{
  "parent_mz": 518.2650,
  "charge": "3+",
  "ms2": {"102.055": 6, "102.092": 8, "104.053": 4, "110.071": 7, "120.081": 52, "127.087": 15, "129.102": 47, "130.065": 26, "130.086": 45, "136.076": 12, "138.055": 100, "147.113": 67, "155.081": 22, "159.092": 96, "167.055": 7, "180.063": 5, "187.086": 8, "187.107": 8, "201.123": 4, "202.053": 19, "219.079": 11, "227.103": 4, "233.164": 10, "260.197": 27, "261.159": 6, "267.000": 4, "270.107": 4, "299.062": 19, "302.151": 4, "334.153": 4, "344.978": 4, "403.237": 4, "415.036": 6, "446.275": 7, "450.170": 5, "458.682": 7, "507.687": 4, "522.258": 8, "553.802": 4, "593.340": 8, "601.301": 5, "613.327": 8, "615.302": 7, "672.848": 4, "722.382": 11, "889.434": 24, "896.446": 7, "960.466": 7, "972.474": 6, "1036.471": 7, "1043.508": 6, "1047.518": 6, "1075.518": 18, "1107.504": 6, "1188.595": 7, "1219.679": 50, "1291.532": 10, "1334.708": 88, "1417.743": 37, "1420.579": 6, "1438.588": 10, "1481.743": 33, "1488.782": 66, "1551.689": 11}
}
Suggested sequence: AM[Oxidation]DLRIDEFWLK
How sure: 0.99
Lower-ranked matches: n/a
Modifications: oxidation on M2 | Calculated mass: 1551.7756 Da | Precursor error: -1.5 ppm | Matched intensity: 56% | Backbone bonds with an ion: 10 of 11 | Observed mass: 1551.773 Da | Residues whose order the peaks leave open: I6-D7
Peak assignments: [(102.055, "immonium E"), (104.053, "immonium M"), (120.081, "immonium F"), (129.102, "y1-18"), (130.086, "y1-17"), (147.113, "y1"), (155.081, "b2-64"), (159.092, "immonium W"), (219.079, "b2"), (260.197, "y2"), (270.107, "b3-64"), (302.151, "b5^2"), (334.153, "internal FW"), (446.275, "y3"), (553.802, "y8^2"), (593.340, "y4"), (722.382, "y5"), (896.446, "b8-64"), (1043.508, "b9-64"), (1107.504, "b9"), (1219.679, "y9"), (1334.708, "y10"), (1417.743, "y11-64"), (1481.743, "y11")]

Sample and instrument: Sample source (organism): Danio rerio. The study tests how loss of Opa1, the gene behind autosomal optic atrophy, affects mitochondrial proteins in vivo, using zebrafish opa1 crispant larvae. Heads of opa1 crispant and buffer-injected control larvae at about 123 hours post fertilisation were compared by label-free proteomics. Protease for the digest: trypsin. The instrument used was Q Exactive. Fragment peaks have been charge-reduced to 1+ wherever their charge could be determined.